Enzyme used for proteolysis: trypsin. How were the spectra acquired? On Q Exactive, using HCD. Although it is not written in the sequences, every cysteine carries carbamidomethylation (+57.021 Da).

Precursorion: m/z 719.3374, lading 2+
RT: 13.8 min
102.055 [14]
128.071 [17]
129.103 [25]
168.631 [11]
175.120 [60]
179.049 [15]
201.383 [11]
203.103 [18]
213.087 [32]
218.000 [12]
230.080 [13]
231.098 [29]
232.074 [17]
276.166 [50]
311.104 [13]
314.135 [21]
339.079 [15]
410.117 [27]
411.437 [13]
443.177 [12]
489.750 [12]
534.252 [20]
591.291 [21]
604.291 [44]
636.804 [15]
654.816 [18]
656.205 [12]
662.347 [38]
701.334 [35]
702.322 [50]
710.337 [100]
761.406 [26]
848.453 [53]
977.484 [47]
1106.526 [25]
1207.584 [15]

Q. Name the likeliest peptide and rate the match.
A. ETTEESVKETER [99%]

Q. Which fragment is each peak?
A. 710.34 (precursor-H2O²⁺) | 175.12 (y1) | 848.45 (y7) | 977.48 (y8) | 604.29 (y10²⁺) | 662.35 (y5) | 213.09 (b2-H2O) | 231.10 (b2) | 761.41 (y6) | 1106.53 (y9) | 314.14 (b3-H2O) | 534.25 (y4) | 203.10 (a2) | 654.82 (y11²⁺) | 1207.58 (y10) | 102.06 (a1) | 443.18 (b4-H2O)